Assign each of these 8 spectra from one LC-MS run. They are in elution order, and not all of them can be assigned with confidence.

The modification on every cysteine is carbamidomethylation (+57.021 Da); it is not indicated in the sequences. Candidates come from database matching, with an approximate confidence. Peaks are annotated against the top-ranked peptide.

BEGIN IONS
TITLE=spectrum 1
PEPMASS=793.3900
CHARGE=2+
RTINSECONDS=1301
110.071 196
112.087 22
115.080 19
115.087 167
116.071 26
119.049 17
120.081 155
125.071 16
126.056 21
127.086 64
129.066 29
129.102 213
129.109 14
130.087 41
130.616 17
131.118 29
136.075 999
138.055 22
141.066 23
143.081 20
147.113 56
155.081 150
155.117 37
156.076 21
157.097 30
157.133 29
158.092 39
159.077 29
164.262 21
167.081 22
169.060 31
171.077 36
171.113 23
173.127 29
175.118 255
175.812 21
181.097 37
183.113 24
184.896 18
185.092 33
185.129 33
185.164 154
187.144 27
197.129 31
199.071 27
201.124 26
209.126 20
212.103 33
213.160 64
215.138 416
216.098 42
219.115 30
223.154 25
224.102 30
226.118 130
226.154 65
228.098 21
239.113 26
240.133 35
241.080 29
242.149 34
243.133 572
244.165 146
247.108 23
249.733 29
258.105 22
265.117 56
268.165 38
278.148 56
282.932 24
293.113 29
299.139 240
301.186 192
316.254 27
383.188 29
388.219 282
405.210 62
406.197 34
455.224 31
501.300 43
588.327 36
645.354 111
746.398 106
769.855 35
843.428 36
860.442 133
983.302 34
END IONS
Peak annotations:
| m/z | ion |
|---|---|
| 147.11 | y1 |
| 244.17 | y2 |
| 301.19 | y3 |
| 388.22 | y4 |
| 501.30 | y5 |
| 588.33 | y6 |
| 645.35 | y7 |
| 746.40 | y8 |
| 243.13 | b2 |
| 406.20 | b3 |
| 129.10 | y1-H2O |
| 130.09 | y1-NH3 |
| 226.15 | y2-H2O |
| 843.43 | y9-H2O |
| 215.14 | a2 |
| 127.09 | internal GP-CO |
| 141.07 | internal TG-H2O |
| 155.08 | internal GP |
| 159.08 | internal TG |
| 173.13 | internal SI-CO |
| 183.11 | internal SI-H2O |
| 201.12 | internal SI |
| 265.12 | internal EY-CO |
| 293.11 | internal EY |
| 112.09 | imm R-NH3 |
| 136.08 | imm Y |
Likeliest peptide: IEYYRN(deam)TGSISGPK
Match confidence: 70%
Lower-ranked matches: IEYYR(cit)NTGSISGPK (prob. 10%); IEYYRNTGSISGPK at M+1 (prob. 10%)

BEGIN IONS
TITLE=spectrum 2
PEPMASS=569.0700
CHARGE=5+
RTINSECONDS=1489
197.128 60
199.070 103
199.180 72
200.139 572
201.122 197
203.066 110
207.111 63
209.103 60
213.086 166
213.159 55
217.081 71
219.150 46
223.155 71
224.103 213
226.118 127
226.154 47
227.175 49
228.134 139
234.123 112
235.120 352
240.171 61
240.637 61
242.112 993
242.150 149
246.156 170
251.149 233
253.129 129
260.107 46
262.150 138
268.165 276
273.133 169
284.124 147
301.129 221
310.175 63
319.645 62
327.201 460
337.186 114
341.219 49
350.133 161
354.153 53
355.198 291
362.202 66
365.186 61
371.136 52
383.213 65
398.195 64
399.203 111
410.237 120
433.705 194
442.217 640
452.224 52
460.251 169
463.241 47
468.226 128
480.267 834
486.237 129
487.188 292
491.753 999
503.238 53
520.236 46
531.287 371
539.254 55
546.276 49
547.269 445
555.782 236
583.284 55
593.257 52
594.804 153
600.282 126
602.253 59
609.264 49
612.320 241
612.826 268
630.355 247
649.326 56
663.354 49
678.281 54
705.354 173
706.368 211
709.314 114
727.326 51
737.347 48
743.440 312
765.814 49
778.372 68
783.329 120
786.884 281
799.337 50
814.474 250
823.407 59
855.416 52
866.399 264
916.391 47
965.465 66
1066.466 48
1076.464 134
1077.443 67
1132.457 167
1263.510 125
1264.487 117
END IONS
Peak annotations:
| m/z | ion |
|---|---|
| 246.16 | y2 |
| 383.21 | y3 |
| 480.27 | y4 |
| 240.64 | y4++ |
| 362.20 | y6++ |
| 442.22 | y7++ |
| 491.75 | y8++ |
| 555.78 | y9++ |
| 612.32 | y10++ |
| 705.35 | y12++ |
| 786.88 | y13++ |
| 855.42 | y14++ |
| 242.11 | b3 |
| 355.20 | b4 |
| 486.24 | b5 |
| 463.24 | y4-NH3 |
| 310.18 | y5-NH3++ |
| 706.37 | y6-NH3 |
| 866.40 | y7-NH3 |
| 433.71 | y7-NH3++ |
| 965.47 | y8-NH3 |
| 547.27 | y9-NH3++ |
| 778.37 | y13-NH3++ |
| 224.10 | b3-H2O |
| 337.19 | b4-H2O |
| 468.23 | b5-H2O |
| 327.20 | a4 |
| 199.07 | internal SE-H2O |
| 200.14 | internal NL-CO |
| 203.07 | internal DS |
| 209.10 | internal HA |
| 217.08 | internal SE |
| 223.16 | internal LH-CO |
| 228.13 | internal NL |
| 235.12 | internal PH |
| 242.15 | internal IQ |
| 251.15 | internal LH |
| 260.11 | internal VC |
| 268.17 | internal PGL |
| 273.13 | internal HY-CO |
| 301.13 | internal HY |
| 341.22 | internal IQV |
| 350.13 | internal YAD |
| 399.20 | internal PGLM |
| 452.22 | internal SNLH |
| 503.24 | internal VCSR |
| 612.83 | y10++ isotope |
Likeliest peptide: SPGLMSEDSNLHYADIQVCSRPHAR at M+1
Match confidence: 90%
Chemical formula: C118H186N38O40S2

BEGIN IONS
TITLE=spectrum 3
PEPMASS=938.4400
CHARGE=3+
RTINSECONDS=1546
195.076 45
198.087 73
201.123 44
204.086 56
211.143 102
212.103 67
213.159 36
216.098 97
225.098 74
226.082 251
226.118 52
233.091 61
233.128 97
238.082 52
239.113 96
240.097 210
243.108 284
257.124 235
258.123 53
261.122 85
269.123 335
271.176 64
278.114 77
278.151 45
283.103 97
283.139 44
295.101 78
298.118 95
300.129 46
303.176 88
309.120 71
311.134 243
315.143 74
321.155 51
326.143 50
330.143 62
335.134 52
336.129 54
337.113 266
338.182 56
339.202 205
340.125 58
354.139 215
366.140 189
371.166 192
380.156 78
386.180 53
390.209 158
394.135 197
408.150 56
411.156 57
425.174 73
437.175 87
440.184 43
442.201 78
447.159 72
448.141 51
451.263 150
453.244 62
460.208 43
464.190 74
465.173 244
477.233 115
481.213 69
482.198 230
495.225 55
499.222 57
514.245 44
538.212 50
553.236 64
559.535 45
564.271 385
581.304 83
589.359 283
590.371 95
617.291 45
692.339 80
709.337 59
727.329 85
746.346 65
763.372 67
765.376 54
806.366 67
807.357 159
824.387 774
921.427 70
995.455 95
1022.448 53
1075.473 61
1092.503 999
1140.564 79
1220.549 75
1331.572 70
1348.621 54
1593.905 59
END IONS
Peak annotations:
| m/z | ion |
|---|---|
| 303.18 | y2 |
| 390.21 | y3 |
| 477.23 | y4 |
| 564.27 | y5 |
| 727.33 | y6 |
| 824.39 | y7 |
| 995.46 | y9 |
| 1092.50 | y10 |
| 1220.55 | y11 |
| 1348.62 | y12 |
| 300.13 | b3 |
| 499.22 | b6 |
| 460.21 | y4-NH3 |
| 806.37 | y7-H2O |
| 807.36 | y7-NH3 |
| 1075.47 | y10-NH3 |
| 1331.57 | y12-NH3 |
| 283.10 | b3-NH3 |
| 340.13 | b4-NH3 |
| 411.16 | b5-NH3 |
| 481.21 | b6-H2O |
| 482.20 | b6-NH3 |
| 692.34 | b8-NH3 |
| 257.12 | internal QGA |
| 269.12 | internal PGN |
| 283.14 | internal QPG |
| 339.20 | internal PIQ |
| 371.17 | internal QNQ |
| 386.18 | internal QAW |
| 442.20 | internal NQQA |
| 453.24 | internal PIQN |
| 581.30 | internal PIQNQ |
Likeliest peptide: GNQGAAPIQNQQAWQQPGNPYSSSQR at M+1
Match confidence: 75%
Lower-ranked matches: GNQGAAPIQN(deam)QQAWQQPGNPYSSSQR (prob. 5%)

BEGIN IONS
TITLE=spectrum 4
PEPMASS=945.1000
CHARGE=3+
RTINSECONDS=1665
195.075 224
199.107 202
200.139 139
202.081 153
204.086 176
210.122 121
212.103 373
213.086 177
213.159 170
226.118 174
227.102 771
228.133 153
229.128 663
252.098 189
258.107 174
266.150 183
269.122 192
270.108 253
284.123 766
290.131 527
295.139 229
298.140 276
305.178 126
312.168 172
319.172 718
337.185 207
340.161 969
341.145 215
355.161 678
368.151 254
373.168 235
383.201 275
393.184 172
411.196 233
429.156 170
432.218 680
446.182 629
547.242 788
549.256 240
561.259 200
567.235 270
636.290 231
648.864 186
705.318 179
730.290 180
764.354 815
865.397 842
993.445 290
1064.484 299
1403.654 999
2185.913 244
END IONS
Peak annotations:
| m/z | ion |
|---|---|
| 319.17 | y3 |
| 549.26 | y5 |
| 636.29 | y6 |
| 764.35 | y8 |
| 865.40 | y9 |
| 993.45 | y10 |
| 1064.48 | y11 |
| 1403.65 | y15 |
| 446.18 | b3 |
| 429.16 | b3-NH3 |
| 290.13 | a2 |
| 212.10 | internal PGG |
| 258.11 | internal EAG |
| 298.14 | internal PEA |
| 340.16 | internal PGGQ |
| 341.15 | internal NPE |
| 355.16 | internal PEAG |
| 411.20 | internal PGGQA |
Likeliest peptide: WMQVSNPEAGETVPGGQAQTGASTESGR at M+1
Match confidence: 90%
Chemical formula: C116H182N36O45S

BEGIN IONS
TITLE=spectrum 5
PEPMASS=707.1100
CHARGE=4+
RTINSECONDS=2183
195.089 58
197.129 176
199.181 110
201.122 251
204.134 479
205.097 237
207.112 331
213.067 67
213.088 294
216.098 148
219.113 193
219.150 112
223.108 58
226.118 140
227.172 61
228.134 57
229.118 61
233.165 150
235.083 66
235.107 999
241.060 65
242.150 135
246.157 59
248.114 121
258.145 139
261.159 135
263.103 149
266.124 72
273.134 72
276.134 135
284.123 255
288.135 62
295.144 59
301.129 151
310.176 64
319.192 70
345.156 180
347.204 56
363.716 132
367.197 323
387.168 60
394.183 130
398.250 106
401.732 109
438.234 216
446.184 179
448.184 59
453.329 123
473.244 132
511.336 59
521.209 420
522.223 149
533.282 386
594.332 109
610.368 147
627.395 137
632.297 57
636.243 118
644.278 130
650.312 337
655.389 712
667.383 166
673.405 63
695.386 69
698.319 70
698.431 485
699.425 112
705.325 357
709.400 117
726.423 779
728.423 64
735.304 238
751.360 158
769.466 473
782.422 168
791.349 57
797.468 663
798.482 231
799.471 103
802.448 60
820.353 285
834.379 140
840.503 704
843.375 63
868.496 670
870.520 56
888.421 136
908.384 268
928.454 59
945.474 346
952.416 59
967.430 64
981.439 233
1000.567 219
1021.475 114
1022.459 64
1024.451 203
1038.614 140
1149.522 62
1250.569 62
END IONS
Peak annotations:
| m/z | ion |
|---|---|
| 204.13 | y2 |
| 367.20 | y3 |
| 438.23 | y4 |
| 650.31 | y6 |
| 398.25 | b4 |
| 511.34 | b5 |
| 655.39 | b7 |
| 726.42 | b8 |
| 363.72 | b8++ |
| 797.47 | b9 |
| 868.50 | b10 |
| 1038.61 | b12 |
| 782.42 | b17++ |
| 632.30 | y6-H2O |
| 319.19 | b7-H2O++ |
| 709.40 | b8-NH3 |
| 627.40 | a7 |
| 698.43 | a8 |
| 769.47 | a9 |
| 840.50 | a10 |
| 216.10 | internal SGA |
| 242.15 | internal LGA |
| 258.15 | internal LSG |
| 266.12 | internal GAH |
| 276.13 | internal GFA |
| 284.12 | internal PDA |
| 394.18 | internal HGAQ |
Likeliest peptide: RLGALSGAAALGFASYGAHGAQFPDAYGK at M+1
Match confidence: 90%
Chemical formula: C128H190N36O37

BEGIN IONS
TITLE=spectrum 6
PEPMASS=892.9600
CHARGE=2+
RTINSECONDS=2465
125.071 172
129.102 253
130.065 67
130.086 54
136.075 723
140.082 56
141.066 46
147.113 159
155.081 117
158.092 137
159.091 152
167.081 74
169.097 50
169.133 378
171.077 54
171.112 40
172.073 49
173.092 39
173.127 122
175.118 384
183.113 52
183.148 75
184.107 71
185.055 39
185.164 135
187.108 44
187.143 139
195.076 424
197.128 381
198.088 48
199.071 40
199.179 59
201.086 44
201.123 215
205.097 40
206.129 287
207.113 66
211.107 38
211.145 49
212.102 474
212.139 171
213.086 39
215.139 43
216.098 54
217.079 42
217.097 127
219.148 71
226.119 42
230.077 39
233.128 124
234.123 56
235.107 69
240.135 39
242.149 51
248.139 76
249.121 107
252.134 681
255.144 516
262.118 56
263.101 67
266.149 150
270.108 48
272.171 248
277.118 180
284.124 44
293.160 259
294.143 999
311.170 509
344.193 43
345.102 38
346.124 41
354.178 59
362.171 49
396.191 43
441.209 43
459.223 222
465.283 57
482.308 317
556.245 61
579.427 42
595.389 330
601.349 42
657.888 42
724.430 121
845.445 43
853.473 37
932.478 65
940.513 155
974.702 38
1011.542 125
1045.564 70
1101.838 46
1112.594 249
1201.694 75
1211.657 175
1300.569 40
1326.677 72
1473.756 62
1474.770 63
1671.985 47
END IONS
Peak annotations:
| m/z | ion |
|---|---|
| 175.12 | y1 |
| 272.17 | y2 |
| 482.31 | y4 |
| 595.39 | y5 |
| 724.43 | y6 |
| 853.47 | y7 |
| 940.51 | y8 |
| 1011.54 | y9 |
| 1112.59 | y10 |
| 1211.66 | y11 |
| 1326.68 | y12 |
| 1473.76 | y13 |
| 212.10 | b2 |
| 311.17 | b3 |
| 158.09 | y1-NH3 |
| 255.14 | y2-NH3 |
| 465.28 | y4-NH3 |
| 195.08 | b2-NH3 |
| 293.16 | b3-H2O |
| 294.14 | b3-NH3 |
| 441.21 | b4-NH3 |
| 184.11 | a2 |
| 155.08 | internal TA-H2O |
| 169.13 | internal PV-CO |
| 173.09 | internal TA |
| 173.13 | internal VT-CO |
| 183.11 | internal VT-H2O |
| 183.15 | internal LP-CO |
| 197.13 | internal PV |
| 199.07 | internal SE-H2O |
| 201.12 | internal VT |
| 211.15 | internal LP |
| 217.08 | internal SE |
| 235.11 | internal FD-CO |
| 263.10 | internal FD |
| 344.19 | internal PVF |
| 346.12 | internal SEE |
| 362.17 | internal VFD |
| 459.22 | internal PVFD |
| 1474.77 | y13 isotope |
Likeliest peptide: NPVFDVTASEELPLPR at M+1
Match confidence: 90%
Chemical formula: C80H126N20O26

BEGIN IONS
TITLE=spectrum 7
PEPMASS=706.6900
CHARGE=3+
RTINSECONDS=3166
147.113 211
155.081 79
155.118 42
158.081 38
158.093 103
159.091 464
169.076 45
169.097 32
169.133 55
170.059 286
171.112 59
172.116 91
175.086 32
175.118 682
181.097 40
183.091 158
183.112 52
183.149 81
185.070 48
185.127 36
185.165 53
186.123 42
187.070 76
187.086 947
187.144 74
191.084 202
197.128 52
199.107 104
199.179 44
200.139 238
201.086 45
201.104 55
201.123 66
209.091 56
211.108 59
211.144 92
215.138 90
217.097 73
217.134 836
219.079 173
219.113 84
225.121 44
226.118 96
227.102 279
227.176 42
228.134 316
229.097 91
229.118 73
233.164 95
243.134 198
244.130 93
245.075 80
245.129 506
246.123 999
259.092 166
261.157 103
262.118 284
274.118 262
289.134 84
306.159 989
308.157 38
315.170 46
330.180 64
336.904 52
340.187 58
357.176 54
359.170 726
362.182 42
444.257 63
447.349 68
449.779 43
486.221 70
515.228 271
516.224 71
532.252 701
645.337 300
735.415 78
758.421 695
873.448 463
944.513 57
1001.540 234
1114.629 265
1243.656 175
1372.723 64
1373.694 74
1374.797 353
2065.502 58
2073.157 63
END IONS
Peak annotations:
| m/z | ion |
|---|---|
| 175.12 | y1 |
| 306.16 | y2 |
| 532.25 | y4 |
| 645.34 | y5 |
| 758.42 | y6 |
| 873.45 | y7 |
| 1001.54 | y8 |
| 1114.63 | y9 |
| 1372.72 | y11 |
| 274.12 | b2 |
| 158.09 | y1-NH3 |
| 289.13 | y2-NH3 |
| 515.23 | y4-NH3 |
| 246.12 | a2 |
| 183.15 | internal LP-CO |
| 199.11 | internal PE-CO |
| 199.18 | internal LL-CO |
| 201.12 | internal N(deam)L-CO |
| 209.09 | internal PE-H2O |
| 211.14 | internal LP |
| 215.14 | internal LE-CO |
| 217.13 | internal PF-CO |
| 225.12 | internal LE-H2O |
| 227.10 | internal PE |
| 227.18 | internal LL |
| 229.12 | internal N(deam)L |
| 243.13 | internal LE |
| 244.13 | internal KD |
| 245.13 | internal PF |
| 259.09 | internal EE |
| 340.19 | internal LPE |
| 159.09 | imm W |
Likeliest peptide: SWPFN(deam)LEEIKDLLPEMR
Match confidence: 90%
Lower-ranked matches: SWPFNLEEIKDLLPEMR at M+1 (prob. 5%)
Chemical formula: C97H148N22O29S; Precursor mass error: -1.0 ppm

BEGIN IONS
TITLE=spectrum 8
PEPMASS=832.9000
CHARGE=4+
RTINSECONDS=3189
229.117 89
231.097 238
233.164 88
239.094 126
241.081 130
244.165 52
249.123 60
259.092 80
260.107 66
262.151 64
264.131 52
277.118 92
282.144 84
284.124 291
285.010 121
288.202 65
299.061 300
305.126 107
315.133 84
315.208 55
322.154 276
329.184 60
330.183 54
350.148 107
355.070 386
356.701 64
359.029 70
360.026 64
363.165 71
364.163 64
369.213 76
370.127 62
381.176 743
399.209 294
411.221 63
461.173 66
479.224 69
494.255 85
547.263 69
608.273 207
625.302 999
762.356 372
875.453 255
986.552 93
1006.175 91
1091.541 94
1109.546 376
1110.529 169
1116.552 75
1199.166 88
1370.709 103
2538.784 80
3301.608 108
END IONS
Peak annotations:
| m/z | ion |
|---|---|
| 262.15 | y2 |
| 399.21 | y3 |
| 625.30 | y5 |
| 762.36 | y6 |
| 875.45 | y7 |
| 1109.55 | y9 |
| 350.15 | b2 |
| 608.27 | y5-NH3 |
| 1091.54 | y9-H2O |
| 322.15 | a2 |
| 264.13 | internal SPP-H2O |
| 282.14 | internal SPP |
| 284.12 | internal PAD |
| 363.17 | internal YQA |
| 364.16 | internal HPE |
| 381.18 | internal PPAD |
Likeliest peptide: WYQADSPPADLLLTEEEFLSFLHPEHSR at M+1
Match confidence: 75%
Lower-ranked matches: WYQ(deam)ADSPPADLLLTEEEFLSFLHPEHSR (prob. 15%)

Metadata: The origin of the sample is Homo sapiens. The sample: material: urinary exosomes. Proteolysis: trypsin. Precursors were fragmented using HCD.